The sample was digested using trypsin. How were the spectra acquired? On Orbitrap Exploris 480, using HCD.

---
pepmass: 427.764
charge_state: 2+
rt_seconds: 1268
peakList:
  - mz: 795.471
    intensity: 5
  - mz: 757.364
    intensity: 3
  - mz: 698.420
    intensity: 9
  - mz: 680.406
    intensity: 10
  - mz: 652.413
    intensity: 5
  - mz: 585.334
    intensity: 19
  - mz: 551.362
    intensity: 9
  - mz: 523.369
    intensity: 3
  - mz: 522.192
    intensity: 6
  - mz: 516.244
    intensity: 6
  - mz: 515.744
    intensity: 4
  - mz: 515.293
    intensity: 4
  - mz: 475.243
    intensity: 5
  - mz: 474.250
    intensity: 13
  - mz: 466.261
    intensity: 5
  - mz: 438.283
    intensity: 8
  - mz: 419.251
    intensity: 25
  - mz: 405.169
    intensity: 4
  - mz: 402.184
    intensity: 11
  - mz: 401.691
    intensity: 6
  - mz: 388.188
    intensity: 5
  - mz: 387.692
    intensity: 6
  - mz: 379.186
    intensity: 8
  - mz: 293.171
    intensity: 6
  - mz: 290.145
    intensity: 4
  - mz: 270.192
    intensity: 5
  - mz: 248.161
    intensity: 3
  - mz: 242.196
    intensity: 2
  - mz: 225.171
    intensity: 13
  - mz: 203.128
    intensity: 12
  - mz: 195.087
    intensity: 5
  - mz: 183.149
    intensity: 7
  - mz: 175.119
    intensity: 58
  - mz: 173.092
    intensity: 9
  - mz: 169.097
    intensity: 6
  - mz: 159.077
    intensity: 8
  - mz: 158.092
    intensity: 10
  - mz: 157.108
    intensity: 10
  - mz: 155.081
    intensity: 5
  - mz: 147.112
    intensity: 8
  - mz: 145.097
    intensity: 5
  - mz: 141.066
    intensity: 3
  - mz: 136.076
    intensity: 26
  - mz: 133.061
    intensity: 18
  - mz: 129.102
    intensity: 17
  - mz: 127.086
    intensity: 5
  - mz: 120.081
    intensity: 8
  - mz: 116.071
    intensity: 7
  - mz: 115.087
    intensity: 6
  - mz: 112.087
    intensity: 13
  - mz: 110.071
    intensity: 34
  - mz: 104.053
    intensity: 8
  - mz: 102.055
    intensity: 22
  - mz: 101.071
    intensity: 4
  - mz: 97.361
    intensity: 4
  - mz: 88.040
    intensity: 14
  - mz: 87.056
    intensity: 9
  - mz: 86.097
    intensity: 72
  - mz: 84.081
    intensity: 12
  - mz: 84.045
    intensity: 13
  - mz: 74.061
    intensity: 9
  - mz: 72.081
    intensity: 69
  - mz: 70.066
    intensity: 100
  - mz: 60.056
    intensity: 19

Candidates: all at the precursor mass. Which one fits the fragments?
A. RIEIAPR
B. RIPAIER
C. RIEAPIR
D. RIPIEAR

Answer: B

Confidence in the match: 0.98
Assignments: y(1)+ 175.12; y(5)+ 585.33; y(5)++ 293.17; y(6)+ 698.42; b(2)+ 270.19; b(4)+ 438.28; b(5)+ 551.36; b(6)+ 680.41; y(1)-H2O+ 157.11; y(1)-NH3+ 158.09; a(2)+ 242.20; a(5)+ 523.37; a(6)+ 652.41; precursor-NH3++ 419.25; Imm-P 70.07; Imm-E-H2O 84.05; Imm-L/I 86.10; Imm-E 102.06; Imm-R-NH3 112.09